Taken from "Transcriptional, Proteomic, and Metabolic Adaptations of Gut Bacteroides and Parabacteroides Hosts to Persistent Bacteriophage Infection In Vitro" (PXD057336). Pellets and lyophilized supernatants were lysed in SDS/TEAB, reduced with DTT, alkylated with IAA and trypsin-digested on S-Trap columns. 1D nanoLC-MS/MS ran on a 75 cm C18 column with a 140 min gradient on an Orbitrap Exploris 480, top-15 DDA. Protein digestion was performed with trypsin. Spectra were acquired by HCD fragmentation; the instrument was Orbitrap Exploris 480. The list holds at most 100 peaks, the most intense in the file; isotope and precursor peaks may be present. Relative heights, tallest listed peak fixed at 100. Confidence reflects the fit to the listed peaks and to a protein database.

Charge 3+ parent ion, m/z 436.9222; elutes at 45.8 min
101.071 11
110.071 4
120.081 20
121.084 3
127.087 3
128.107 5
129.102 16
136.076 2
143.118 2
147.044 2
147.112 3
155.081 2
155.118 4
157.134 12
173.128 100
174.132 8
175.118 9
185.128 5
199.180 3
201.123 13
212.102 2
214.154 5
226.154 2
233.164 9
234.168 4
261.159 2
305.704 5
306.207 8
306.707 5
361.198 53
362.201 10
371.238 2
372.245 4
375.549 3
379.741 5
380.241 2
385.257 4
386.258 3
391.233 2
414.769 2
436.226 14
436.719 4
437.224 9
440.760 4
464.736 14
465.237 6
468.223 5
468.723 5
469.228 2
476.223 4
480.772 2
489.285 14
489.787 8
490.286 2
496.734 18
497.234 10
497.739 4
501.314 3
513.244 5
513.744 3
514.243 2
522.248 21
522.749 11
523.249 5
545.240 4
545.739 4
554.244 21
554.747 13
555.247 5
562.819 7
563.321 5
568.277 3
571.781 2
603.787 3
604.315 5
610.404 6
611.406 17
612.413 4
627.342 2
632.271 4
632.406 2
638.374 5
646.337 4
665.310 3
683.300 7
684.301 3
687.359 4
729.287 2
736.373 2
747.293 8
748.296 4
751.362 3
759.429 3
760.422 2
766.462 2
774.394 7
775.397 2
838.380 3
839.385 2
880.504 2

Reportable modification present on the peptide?
No, nothing to report.

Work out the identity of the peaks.
110.071 = imm. H, 120.081 = imm. F, 121.084 = imm. F iso1, 157.134 = a2, 175.118 = y1, 185.128 = b2, 375.549 = y9³⁺, 440.760 = y7²⁺, 480.772 = y8-NH3²⁺, 489.285 = y8²⁺, 489.787 = y8²⁺ iso1, 490.286 = y8²⁺ iso2, 501.314 = y4, 562.819 = y9²⁺, 563.321 = y9²⁺ iso1, 638.374 = y5, 766.462 = y6, 880.504 = y7

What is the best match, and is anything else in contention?
ALFPNKHNVLR
Assignment confidence: 0.99